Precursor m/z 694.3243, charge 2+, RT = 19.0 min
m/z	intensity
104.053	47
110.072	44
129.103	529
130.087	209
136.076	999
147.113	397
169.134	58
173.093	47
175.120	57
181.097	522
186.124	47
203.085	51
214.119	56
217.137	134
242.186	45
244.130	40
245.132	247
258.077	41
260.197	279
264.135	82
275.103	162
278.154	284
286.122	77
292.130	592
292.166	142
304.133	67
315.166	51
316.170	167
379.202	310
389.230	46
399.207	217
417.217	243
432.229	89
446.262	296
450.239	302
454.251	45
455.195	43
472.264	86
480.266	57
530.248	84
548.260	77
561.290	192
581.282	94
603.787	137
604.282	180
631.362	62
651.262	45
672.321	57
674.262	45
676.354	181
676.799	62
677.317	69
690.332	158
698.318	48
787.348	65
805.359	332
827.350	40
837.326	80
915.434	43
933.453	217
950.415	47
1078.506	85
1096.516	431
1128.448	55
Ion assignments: y1 147.113, y2 260.197, y4 446.262, y5 561.290, y6 690.332, y7 805.359, y8 933.453, y9 1096.516, b2 292.130, b3 455.195, b5 698.318, b9 1128.448, y1-H2O 129.103, y1-NH3 130.087, y2-H2O 242.186, y6-H2O 672.321, y7-H2O 787.348, y9-H2O 1078.506, y10-H2O++ 603.787, y10-NH3++ 604.282, b2-NH3 275.103, a2 264.135, int KD 244.130, int YK 292.166, immonium Y 136.076
Shortlist:
1. YQYKDEN(+0.98)GELK (near certain)
Modified residues: deamidation on N7 | Chemical formula: C61H90N14O23 | Error: +2.7 ppm | Matched intensity: 57% | Backbone bonds with an ion: 8 of 10 | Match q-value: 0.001 | Residues whose order the peaks leave open: Y1-Q2, G8-E9

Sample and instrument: The protease here was trypsin. The peptides were measured on Q Exactive.